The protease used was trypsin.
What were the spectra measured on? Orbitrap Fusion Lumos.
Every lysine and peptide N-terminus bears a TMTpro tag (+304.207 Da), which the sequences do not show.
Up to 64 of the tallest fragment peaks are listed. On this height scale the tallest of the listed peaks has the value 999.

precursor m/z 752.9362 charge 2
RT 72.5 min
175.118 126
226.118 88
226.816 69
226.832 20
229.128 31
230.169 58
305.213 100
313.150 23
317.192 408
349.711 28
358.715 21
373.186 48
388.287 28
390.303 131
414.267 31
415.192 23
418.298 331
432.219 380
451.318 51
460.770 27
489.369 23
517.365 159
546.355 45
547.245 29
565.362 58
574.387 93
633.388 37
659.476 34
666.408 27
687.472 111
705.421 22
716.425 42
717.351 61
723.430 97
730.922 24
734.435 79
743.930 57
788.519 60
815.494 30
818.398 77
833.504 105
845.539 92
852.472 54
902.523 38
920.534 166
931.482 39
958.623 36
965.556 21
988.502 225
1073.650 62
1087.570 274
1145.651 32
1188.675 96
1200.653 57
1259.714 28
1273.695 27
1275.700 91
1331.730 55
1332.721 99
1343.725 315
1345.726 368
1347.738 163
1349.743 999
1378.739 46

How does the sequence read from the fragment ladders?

For precursor m/z 752.9362 and charge 2+: neutral mass 1503.858 Da.

y series, C-terminal residue first, counted from water plus a proton (19.018):
y1 175.118: +156.100 = R
y3 317.192: +142.074 = tentatively A + A
y4 432.219: +115.027 = D
y5 547.245: +115.026 = D
y7 717.351: +170.106 = a gap that may be A + V, or G + L/I (this step gives no order)
y8 818.398: +101.047 = T
y9 931.482: +113.084 = L/I
y10 988.502: +57.020 = G
y11 1087.570: +99.068 = V
Gap between the last y ion and the whole peptide (MH+): 417.30 = L/I with the terminal +304.21

b ladder from the N-terminus, baseline proton = 1.007:
b1 418.298: +417.291 = L/I with the terminal +304.21
b2 517.365: +99.067 = V
b3 574.387: +57.022 = G
b4 687.472: +113.085 = L/I
b5 788.519: +101.047 = T
b6 845.539: +57.020 = G
b7 958.623: +113.084 = L/I
b8 1073.650: +115.027 = D
b9 1188.675: +115.025 = D
b10 1259.714: +71.039 = A
The last b ion falls 227.14 short of MH+ minus water, which corresponds to a gap that may be A + R, or L/I + N, or Q + V (this step gives no order)

From b 1259.714, y 175.118 and the neutral mass: 71.04 = A

Peptide: LVGLTGIDDAAR | calculated mass: 1503.858 Da. The masses do not tell L from I, so that choice is not read from the ladders.

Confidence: confident, 99%
Assignments: 175.118 y1, 317.192 y3, 432.219 y4, 547.245 y5, 717.351 y7, 818.398 y8, 931.482 y9, 988.502 y10, 1087.570 y11, 418.298 b1, 517.365 b2, 574.387 b3, 687.472 b4, 788.519 b5, 845.539 b6, 958.623 b7, 1073.650 b8, 1188.675 b9, 1259.714 b10, 229.128 y2-NH3, 415.192 y4-NH3, 390.303 a1, 489.369 a2, 659.476 a4, 743.930 prec-H2O²⁺, 305.213 whole tag
Probable co-eluting peptide: LQSTVSPQFLEGTNK (3+, m/z 753.09): 451.318 y1, 546.355 b2, 565.362 y2, 633.388 b3, 666.408 y3, 723.430 y4, 734.435 b4, 833.504 b5, 852.472 y5, 920.534 b6, 965.556 y6, 1145.651 b8